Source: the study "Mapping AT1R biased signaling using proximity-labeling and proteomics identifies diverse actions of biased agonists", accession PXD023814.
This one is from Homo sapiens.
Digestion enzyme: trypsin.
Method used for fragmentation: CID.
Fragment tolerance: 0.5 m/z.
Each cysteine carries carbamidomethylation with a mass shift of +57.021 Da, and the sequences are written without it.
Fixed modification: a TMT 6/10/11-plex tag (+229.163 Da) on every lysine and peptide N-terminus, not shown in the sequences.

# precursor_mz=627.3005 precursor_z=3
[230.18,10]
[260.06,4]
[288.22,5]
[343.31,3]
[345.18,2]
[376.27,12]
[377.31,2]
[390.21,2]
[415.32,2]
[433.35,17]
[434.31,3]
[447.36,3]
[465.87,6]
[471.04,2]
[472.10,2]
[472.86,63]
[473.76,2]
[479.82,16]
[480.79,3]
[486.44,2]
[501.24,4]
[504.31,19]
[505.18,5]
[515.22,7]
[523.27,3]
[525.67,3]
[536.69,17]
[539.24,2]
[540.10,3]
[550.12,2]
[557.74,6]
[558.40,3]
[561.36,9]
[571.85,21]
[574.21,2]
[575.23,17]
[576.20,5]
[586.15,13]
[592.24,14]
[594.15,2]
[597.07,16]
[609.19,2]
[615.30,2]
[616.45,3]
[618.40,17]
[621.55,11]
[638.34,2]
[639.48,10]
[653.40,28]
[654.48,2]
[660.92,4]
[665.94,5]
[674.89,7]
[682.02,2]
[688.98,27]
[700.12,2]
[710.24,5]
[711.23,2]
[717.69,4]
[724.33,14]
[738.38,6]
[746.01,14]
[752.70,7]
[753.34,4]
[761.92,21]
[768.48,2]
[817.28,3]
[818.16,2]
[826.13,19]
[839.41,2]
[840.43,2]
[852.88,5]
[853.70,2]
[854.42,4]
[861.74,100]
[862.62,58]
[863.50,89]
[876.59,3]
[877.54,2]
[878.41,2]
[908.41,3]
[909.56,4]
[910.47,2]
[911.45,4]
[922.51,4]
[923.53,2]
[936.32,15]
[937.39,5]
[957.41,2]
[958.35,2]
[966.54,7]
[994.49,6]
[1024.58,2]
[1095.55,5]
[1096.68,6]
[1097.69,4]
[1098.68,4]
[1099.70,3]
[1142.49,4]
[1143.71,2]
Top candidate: CCCPEALYAAGK + a sodium ion in place of a proton (+21.982 Da) (site open)
Conf.: 0.40
Close rivals: none of these [0.60]
Matched peaks:
y_1: 376.27
y_2: 433.35
y_3: 504.31
y_4: 575.23
y_5: 738.38
y_7: 922.51
y_9^2+: 586.15
y_10^2+: 665.94
y_11^2+: 746.01
b_1: 390.21
b_2: 550.12
b_3: 710.24
b_5: 958.35
b_5^2+: 479.82
b_7: 1142.49
b_7^2+: 571.85
b_8^2+: 653.40
b_9^2+: 688.98
b_10^2+: 724.33
parent-H2O^3+: 621.55
y_1 isotope: 377.31
y_2 isotope: 434.31
y_3 isotope: 505.18
y_4 isotope: 576.20
b_3 isotope: 711.23
y_7 isotope: 923.53